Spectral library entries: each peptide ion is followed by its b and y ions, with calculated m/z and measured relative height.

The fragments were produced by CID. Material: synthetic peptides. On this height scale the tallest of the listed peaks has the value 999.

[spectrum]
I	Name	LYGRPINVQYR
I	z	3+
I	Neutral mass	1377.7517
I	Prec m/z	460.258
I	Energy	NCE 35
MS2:
175.119, 2 [y1]
233.624, 1 [y3 2+]
245.642, 2 [b4 2+]
277.155, 69 [b2]
283.158, 3 [y4 2+]
294.169, 2 [b5 2+]
334.176, 1 [b3]
338.182, 9 [y2]
340.180, 3 [y5 2+]
350.711, 6 [b6 2+]
396.722, 2 [y6 2+]
407.732, 18 [b7 2+]
445.248, 7 [y7 2+]
466.241, 21 [y3]
490.277, 3 [b4]
521.296, 4 [b9 2+]
523.299, 6 [y8 2+]
551.809, 999 [y9 2+]
565.309, 12 [y4]
587.330, 2 [b5]
602.827, 1 [b10 2+]
633.341, 170 [y10 2+]
679.352, 6 [y5]
700.414, 3 [b6]
792.436, 1 [y6]
814.457, 4 [b7]
889.489, 2 [y7]
913.525, 1 [b8]
1041.584, 1 [b9]

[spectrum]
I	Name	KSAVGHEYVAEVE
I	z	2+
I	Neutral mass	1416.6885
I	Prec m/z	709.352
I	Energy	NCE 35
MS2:
216.134, 1 [b2]
247.129, 34 [y2]
287.171, 1 [b3]
355.185, 1 [b7 2+]
376.171, 7 [y3]
386.240, 12 [b4]
436.717, 3 [b8 2+]
443.261, 4 [b5]
447.209, 18 [y4]
486.251, 18 [b9 2+]
488.225, 1 [y8 2+]
521.769, 51 [b10 2+]
546.277, 11 [y5]
566.269, 1 [y10 2+]
580.320, 23 [b6]
586.291, 519 [b11 2+]
601.788, 1 [y11 2+]
635.825, 999 [b12 2+]
645.304, 5 [y12 2+]
838.383, 7 [y7]
872.426, 32 [b8]
971.495, 103 [b9]
975.442, 4 [y8]
1032.463, 20 [y9]
1042.532, 75 [b10]
1131.532, 7 [y10]
1171.574, 100 [b11]
1202.569, 4 [y11]
1270.643, 8 [b12]
1289.601, 16 [y12]

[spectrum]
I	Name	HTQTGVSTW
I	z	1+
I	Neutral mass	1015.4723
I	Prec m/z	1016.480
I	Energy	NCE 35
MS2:
306.145, 25 [y2]
367.172, 60 [b3]
393.177, 23 [y3]
468.220, 105 [b4]
492.245, 11 [y4]
525.242, 91 [b5]
549.267, 26 [y5]
624.310, 999 [b6]
650.314, 130 [y6]
711.342, 386 [b7]
778.373, 313 [y7]
812.390, 659 [b8]
879.421, 139 [y8]

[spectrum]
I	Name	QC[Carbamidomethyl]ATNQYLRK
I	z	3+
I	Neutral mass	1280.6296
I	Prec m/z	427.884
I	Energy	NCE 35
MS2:
147.113, 7 [y1]
208.653, 7 [y3 2+]
289.096, 23 [b2]
290.184, 26 [y4 2+]
303.214, 9 [y2]
354.214, 53 [y5 2+]
360.134, 4 [b3]
411.235, 158 [y6 2+]
416.298, 787 [y3]
461.759, 670 [y7 2+]
497.277, 999 [y8 2+]
568.269, 6 [b9 2+]
575.224, 15 [b5]
577.293, 47 [y9 2+]
579.361, 32 [y4]
703.283, 5 [b6]
707.420, 4 [y5]
866.346, 1 [b7]

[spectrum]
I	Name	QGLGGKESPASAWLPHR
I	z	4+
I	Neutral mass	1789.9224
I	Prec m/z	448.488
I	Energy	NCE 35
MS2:
137.082, 1 [y3 3+]
174.776, 35 [y4 3+]
175.119, 35 [y1]
186.087, 10 [b2]
205.119, 179 [y3 2+]
260.482, 7 [y6 3+]
261.661, 65 [y4 2+]
271.158, 7 [b6 2+]
289.493, 15 [y7 3+]
299.171, 32 [b3]
312.178, 36 [y2]
313.172, 12 [y8 3+]
335.680, 7 [b7 2+]
345.523, 312 [y9 3+]
354.701, 85 [y5 2+]
356.193, 18 [b4]
374.533, 57 [y10 3+]
379.196, 21 [b8 2+]
390.219, 48 [y6 2+]
409.231, 999 [y3]
413.214, 31 [b5]
417.547, 5 [y11 3+]
427.722, 17 [b9 2+]
433.735, 229 [y7 2+]
460.246, 20 [y12 3+]
463.241, 13 [b10 2+]
469.254, 89 [y8 2+]
479.253, 27 [y13 3+]
498.260, 173 [y14 3+]
506.757, 23 [b11 2+]
517.780, 176 [y9 2+]
522.315, 123 [y4]
535.955, 79 [y15 3+]
541.309, 43 [b6]
542.275, 106 [b12 2+]
554.962, 62 [y16 3+]
561.296, 71 [y10 2+]
635.315, 185 [b13 2+]
670.352, 9 [b7]
689.865, 1 [y12 2+]
691.857, 30 [b14 2+]
708.394, 59 [y5]
718.376, 3 [y13 2+]
740.383, 97 [b15 2+]
757.384, 8 [b8]
779.431, 10 [y6]
803.428, 1 [y15 2+]
866.463, 6 [y7]
925.474, 1 [b10]
937.500, 2 [y8]
1012.506, 1 [b11]
1083.543, 9 [b12]

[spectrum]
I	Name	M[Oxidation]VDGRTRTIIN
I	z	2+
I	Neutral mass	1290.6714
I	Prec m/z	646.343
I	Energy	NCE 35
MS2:
246.145, 25 [y2]
247.111, 20 [b2]
359.216, 18 [y6 2+]
359.229, 18 [y3]
362.138, 9 [b3]
416.708, 37 [b7 2+]
437.267, 12 [y7 2+]
460.277, 28 [y4]
465.778, 999 [y8 2+]
467.232, 65 [b8 2+]
523.291, 37 [y9 2+]
523.774, 105 [b9 2+]
572.825, 26 [y10 2+]
575.261, 20 [b5]
580.316, 565 [b10 2+]
616.378, 71 [y5]
676.308, 5 [b6]
717.425, 21 [y6]
832.409, 18 [b7]
873.526, 9 [y7]
930.548, 12 [y8]
933.457, 10 [b8]
1045.575, 14 [y9]
1046.541, 6 [b9]
1159.625, 8 [b10]

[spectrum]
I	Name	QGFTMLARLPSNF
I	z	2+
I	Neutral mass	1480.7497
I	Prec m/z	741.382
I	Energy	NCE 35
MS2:
280.129, 69 [y2]
333.156, 58 [b3]
367.161, 32 [y3]
367.203, 32 [y6 2+]
402.722, 2 [y7 2+]
434.203, 19 [b4]
453.237, 6 [b8 2+]
459.264, 6 [y8 2+]
464.214, 902 [y4]
509.779, 17 [b9 2+]
524.784, 4 [y9 2+]
558.305, 56 [b10 2+]
565.244, 43 [b5]
575.308, 16 [y10 2+]
577.298, 353 [y5]
601.821, 18 [b11 2+]
648.842, 36 [y11 2+]
658.843, 190 [b12 2+]
677.353, 14 [y12 2+]
678.328, 78 [b6]
733.399, 532 [y6]
749.365, 19 [b7]
804.436, 388 [y7]
905.466, 274 [b8]
917.520, 300 [y8]
1018.550, 999 [b9]
1048.561, 130 [y9]
1115.603, 12 [b10]
1149.609, 125 [y10]
1202.635, 42 [b11]
1296.677, 27 [y11]
1316.678, 3 [b12]
1353.698, 6 [y12]

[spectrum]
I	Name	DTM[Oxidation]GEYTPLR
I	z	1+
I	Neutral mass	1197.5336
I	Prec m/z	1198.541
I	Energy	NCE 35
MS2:
364.117, 1 [b3]
385.256, 43 [y3]
486.303, 16 [y4]
550.181, 5 [b5]
649.367, 256 [y5]
713.245, 8 [b6]
778.409, 28 [y6]
814.292, 30 [b7]
835.431, 52 [y7]
911.345, 2 [b8]
982.466, 10 [y8]
1024.429, 9 [b9]
1083.514, 999 [y9]

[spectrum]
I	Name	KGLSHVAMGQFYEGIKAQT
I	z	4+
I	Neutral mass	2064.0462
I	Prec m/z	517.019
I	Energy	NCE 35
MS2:
150.108, 1 [b3 2+]
175.104, 1 [b5 3+]
186.124, 4 [b2]
208.127, 2 [b6 3+]
224.132, 4 [y4 2+]
248.124, 10 [y2]
262.153, 5 [b5 2+]
275.486, 2 [b8 3+]
280.674, 7 [y5 2+]
299.208, 5 [b3]
309.184, 26 [y6 2+]
311.687, 59 [b6 2+]
319.161, 12 [y3]
337.180, 7 [b10 3+]
347.206, 64 [b7 2+]
373.706, 50 [y7 2+]
386.203, 55 [b11 3+]
386.240, 55 [b4]
412.726, 37 [b8 2+]
440.557, 316 [b12 3+]
441.237, 446 [b9 2+]
447.256, 105 [y4]
455.237, 83 [y8 2+]
502.578, 270 [b14 3+]
505.266, 645 [b10 2+]
523.299, 41 [b5]
528.772, 10 [y9 2+]
540.273, 51 [b15 3+]
560.340, 82 [y5]
560.612, 82 [y15 3+]
578.800, 999 [b11 2+]
582.971, 39 [b16 3+]
589.622, 66 [y16 3+]
592.801, 13 [y10 2+]
606.650, 54 [b17 3+]
617.362, 410 [y6]
621.312, 9 [y11 2+]
622.367, 34 [b6]
627.317, 51 [y17 3+]
649.337, 266 [b18 3+]
660.332, 541 [b12 2+]
693.404, 21 [b7]
722.350, 9 [y13 2+]
724.853, 187 [b13 2+]
746.404, 233 [y7]
753.364, 203 [b14 2+]
809.906, 86 [b15 2+]
824.445, 5 [b8]
840.414, 6 [y15 2+]
881.466, 5 [b9]
909.468, 17 [y8]
909.472, 17 [b17 2+]
1009.525, 3 [b10]
1056.536, 1 [y9]
1156.593, 1 [b11]

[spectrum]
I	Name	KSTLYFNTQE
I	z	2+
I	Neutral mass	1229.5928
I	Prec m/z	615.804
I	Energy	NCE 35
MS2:
216.134, 36 [b2]
276.119, 122 [y2]
297.168, 1 [b5 2+]
317.182, 28 [b3]
370.703, 4 [b6 2+]
377.167, 143 [y3]
427.724, 14 [b7 2+]
430.266, 387 [b4]
478.248, 285 [b8 2+]
491.210, 401 [y4]
542.277, 562 [b9 2+]
593.329, 999 [b5]
638.278, 556 [y5]
740.398, 718 [b6]
801.341, 422 [y6]
854.441, 387 [b7]
914.425, 45 [y7]
955.488, 369 [b8]
1015.473, 34 [y8]
1083.547, 559 [b9]
1102.505, 16 [y9]